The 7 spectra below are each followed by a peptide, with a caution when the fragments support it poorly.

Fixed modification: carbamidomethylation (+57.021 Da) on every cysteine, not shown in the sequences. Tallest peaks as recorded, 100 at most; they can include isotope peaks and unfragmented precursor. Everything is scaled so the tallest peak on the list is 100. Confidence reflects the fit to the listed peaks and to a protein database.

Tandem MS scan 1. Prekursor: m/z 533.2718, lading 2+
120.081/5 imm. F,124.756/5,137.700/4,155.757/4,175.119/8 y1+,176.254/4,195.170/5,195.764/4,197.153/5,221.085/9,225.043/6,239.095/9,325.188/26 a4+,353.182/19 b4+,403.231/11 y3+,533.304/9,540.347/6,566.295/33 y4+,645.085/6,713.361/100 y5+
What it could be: {"(-17.03)-QAAVFYLDR": "secure"}
Mods: cyclisation to pyroglutamate on the N-terminus | Precursor mass error: -0.0 ppm | Explained intensity: 73%

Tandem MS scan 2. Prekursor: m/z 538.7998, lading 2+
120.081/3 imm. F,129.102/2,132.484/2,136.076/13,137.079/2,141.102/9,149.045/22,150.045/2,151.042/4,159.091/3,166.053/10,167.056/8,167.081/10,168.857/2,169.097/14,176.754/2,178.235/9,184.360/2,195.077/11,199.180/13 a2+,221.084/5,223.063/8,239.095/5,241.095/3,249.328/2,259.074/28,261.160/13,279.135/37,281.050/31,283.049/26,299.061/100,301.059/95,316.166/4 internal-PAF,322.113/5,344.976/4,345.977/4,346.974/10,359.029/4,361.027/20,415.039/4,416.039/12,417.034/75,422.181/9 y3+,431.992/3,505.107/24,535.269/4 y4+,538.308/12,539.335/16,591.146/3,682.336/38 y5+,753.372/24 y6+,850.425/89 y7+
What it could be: {"LLPAFLSCR": "secure"}
Mods: only the fixed ones | Precursor mass error: +0.2 ppm | Explained intensity: 21% | From protein: Vacuolar protein sorting-associated protein 18 homolog (LOC113494747, A0A7E5VL19)

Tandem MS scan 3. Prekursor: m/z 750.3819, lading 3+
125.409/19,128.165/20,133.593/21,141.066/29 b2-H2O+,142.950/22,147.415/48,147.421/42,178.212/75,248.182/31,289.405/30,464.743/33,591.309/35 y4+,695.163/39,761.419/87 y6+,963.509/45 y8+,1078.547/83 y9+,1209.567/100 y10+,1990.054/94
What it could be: {"GTETGLATPIVMDTTGLWVMR": "probable"}
Mods: none | Precursor mass error: +0.3 ppm | Explained intensity: 44% | From protein: FAD-dependent oxidoreductase domain-containing protein 1 (LOC113501368, A0A7E5WCZ6)

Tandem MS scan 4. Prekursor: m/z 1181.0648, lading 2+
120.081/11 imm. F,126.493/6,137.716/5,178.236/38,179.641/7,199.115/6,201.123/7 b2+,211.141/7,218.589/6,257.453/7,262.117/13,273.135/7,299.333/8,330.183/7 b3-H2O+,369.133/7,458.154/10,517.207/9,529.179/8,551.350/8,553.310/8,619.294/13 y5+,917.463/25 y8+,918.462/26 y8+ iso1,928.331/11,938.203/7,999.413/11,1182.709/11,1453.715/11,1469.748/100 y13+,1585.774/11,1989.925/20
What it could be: {"VTFNWEDPLNLDGQLLDDEK": "uncertain"}

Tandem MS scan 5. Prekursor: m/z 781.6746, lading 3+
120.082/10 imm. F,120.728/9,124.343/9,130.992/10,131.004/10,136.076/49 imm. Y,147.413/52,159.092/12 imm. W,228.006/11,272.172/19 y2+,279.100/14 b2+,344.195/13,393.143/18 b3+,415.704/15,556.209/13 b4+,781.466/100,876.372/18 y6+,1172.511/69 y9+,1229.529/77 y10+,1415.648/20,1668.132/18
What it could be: {"YDNYISTAWGPQACCFHPR": "probable"}
Mods: only the fixed ones | Precursor mass error: +1.0 ppm | Explained intensity: 53% | From protein: Atlastin-like isoform X1 (LOC113501762, A0A7E5WDP5)

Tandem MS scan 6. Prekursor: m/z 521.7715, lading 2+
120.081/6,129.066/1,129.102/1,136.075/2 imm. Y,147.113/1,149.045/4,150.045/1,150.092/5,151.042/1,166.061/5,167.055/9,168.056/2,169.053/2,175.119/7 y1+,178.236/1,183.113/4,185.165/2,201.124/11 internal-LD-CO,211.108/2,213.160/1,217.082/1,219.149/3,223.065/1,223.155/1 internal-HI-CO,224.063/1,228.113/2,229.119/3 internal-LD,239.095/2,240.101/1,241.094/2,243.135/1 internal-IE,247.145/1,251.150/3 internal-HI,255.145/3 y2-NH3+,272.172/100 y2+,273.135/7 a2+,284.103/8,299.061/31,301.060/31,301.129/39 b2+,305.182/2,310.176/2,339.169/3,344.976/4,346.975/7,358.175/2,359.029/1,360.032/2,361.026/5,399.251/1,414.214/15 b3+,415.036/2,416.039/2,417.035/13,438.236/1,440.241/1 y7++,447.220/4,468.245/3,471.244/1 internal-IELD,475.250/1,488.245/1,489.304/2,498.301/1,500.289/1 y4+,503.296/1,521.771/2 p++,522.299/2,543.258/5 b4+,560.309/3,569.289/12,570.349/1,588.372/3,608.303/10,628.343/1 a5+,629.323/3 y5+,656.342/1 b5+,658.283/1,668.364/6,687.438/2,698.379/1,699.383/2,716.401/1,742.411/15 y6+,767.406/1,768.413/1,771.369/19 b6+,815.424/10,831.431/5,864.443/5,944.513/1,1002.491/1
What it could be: {"YHIELDPR": "probable"}
Mods: none | Precursor mass error: +3.9 ppm | Explained intensity: 49%

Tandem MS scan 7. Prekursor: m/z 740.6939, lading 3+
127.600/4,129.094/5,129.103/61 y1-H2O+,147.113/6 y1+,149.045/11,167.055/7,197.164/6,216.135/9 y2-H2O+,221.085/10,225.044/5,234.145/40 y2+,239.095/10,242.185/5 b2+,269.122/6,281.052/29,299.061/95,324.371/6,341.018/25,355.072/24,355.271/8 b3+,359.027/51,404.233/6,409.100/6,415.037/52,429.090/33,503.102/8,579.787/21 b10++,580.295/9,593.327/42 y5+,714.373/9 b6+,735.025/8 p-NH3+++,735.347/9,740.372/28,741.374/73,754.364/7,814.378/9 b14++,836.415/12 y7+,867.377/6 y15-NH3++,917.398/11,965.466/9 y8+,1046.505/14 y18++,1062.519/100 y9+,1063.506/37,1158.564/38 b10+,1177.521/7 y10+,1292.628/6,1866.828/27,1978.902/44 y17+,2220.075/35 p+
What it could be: {"KLLDEDSKNDPENEPYVSK": "secure"}
Mods: none | Precursor mass error: +0.2 ppm | Explained intensity: 44% | From protein: KIF-binding protein (LOC113497275, A0A7E5VW94)

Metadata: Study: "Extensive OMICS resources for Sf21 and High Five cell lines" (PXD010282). Organisms in this study: Spodoptera frugiperda and Trichoplusia ni. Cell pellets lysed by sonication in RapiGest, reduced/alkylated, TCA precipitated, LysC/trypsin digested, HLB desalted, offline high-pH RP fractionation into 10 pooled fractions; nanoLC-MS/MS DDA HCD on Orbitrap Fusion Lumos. Proteins were subjected to digestion with trypsin. Fragments with a clear isotope pattern were recalculated as singly charged ions.